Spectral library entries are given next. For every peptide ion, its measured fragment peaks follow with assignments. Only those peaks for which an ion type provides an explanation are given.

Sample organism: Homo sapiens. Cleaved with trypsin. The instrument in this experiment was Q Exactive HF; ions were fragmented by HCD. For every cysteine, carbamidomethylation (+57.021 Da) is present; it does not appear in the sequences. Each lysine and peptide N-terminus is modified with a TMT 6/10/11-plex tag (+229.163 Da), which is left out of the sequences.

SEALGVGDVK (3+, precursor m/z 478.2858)
(157.097, 507) int GV; (173.056, 37) int GD; (185.127, 131) int AL; (230.170, 561) whole tag; (270.181, 110) int LGV; (317.202, 101) b1+; (359.249, 34) y1-NH3+; (376.275, 891) y1+
(418.249, 107) a2+; (446.245, 531) b2+; (475.344, 562) y2+; (489.287, 184) a3+; (499.271, 36) b3-H2O+; (517.282, 979) b3+; (590.371, 117) y3+; (602.371, 93) a4+
(630.366, 380) b4+; (647.392, 453) y4+; (687.387, 999) b5+; (958.501, 57) b8+
Conf.: high